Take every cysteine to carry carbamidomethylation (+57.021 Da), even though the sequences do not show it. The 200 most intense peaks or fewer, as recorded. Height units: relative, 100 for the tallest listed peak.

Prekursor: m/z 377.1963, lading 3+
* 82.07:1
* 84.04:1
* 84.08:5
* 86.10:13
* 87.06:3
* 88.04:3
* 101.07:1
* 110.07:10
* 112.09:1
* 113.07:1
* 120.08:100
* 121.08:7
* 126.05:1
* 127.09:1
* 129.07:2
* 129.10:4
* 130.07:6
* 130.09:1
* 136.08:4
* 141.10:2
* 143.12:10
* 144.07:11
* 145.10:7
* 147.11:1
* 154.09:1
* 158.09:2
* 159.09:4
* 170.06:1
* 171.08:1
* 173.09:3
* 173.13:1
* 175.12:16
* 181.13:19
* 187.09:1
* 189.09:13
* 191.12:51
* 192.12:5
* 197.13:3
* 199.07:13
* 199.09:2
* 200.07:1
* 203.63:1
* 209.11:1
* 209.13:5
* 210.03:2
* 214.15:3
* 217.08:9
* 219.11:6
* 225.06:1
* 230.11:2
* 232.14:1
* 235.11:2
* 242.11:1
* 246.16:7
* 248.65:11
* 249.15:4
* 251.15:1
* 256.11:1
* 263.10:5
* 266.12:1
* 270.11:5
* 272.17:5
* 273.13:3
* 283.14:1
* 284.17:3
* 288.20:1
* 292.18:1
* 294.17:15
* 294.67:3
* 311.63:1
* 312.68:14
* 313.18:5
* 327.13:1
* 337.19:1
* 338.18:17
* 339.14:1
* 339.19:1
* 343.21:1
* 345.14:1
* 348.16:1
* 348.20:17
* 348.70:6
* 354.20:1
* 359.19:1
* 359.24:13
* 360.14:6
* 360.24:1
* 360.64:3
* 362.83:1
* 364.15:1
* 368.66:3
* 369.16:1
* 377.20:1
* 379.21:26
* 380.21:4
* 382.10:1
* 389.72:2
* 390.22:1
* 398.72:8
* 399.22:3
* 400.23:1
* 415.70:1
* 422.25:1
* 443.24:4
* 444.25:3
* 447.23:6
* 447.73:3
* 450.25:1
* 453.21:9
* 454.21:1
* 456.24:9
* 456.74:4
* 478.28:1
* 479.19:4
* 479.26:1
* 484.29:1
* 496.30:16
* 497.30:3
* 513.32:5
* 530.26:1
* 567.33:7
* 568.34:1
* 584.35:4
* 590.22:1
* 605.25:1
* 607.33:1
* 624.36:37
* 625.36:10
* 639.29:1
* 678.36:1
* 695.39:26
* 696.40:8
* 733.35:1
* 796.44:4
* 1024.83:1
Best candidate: AFDTAGAHLAR
Reliability: 99%
Modifications: none | Formula: C49H76N16O15 | Error: -0.5 ppm | Intensity explained: 71% | Cleavages seen: 9 of 10 | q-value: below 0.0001 | Source protein: Methionine--tRNA ligase (metG, A0A9R0P668) | Position in protein: 442-452 | Measured neutral mass: 1128.567 Da | Order not shown by the fragments: A1-F2
What each peak is: 86.10 (immonium L/I) | 88.04 (immonium D) | 101.07 (int. AG-CO) | 110.07 (immonium H) | 112.09 (immonium R-NH3) | 120.08 (immonium F) | 121.08 (immonium F M+1) | 129.07 (int. AG) | 145.10 (int. TA-CO) | 158.09 (y1-NH3) | 173.09 (int. TA) | 175.12 (y1) | 189.09 (int. DT-CO) | 191.12 (a2) | 192.12 (a2 M+1) | 199.07 (int. DT-H2O) | 200.07 (int. DT-H2O M+1) | 217.08 (int. DT) | 219.11 (b2) | 230.11 (int. TAG) | 235.11 (int. FD-CO) | 246.16 (y2) | 248.65 (y4²⁺) | 249.15 (y4²⁺ M+1) | 251.15 (int. HL) | 263.10 (int. FD) | 266.12 (int. GAH) | 284.17 (y5²⁺) | 312.68 (y6²⁺) | 313.18 (y6²⁺ M+1) | 345.14 (int. DTAG) | 348.20 (y7²⁺) | 348.70 (y7²⁺ M+1) | 359.24 (y3) | 360.24 (y3 M+1) | 364.15 (int. FDT) | 377.20 (precursor³⁺) | 379.21 (int. GAHL) | 380.21 (int. GAHL M+1) | 389.72 (y8-H2O²⁺) | 390.22 (y8-H2O²⁺ M+1) | 398.72 (y8²⁺) | 399.22 (y8²⁺ M+1) | 447.23 (y9-H2O²⁺) | 447.73 (y9-H2O²⁺ M+1) | 456.24 (y9²⁺) | 456.74 (y9²⁺ M+1) | 496.30 (y4) | 497.30 (y4 M+1) | 567.33 (y5) | 568.34 (y5 M+1) | 607.33 (y6-NH3) | 624.36 (y6) | 625.36 (y6 M+1) | 678.36 (y7-NH3) | 695.39 (y7) | 696.40 (y7 M+1) | 796.44 (y8)

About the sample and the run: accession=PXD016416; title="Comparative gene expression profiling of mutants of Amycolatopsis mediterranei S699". Species of origin: Amycolatopsis mediterranei S699. The sample: material: cells. Protease for the digest: trypsin. These spectra were measured on Q Exactive.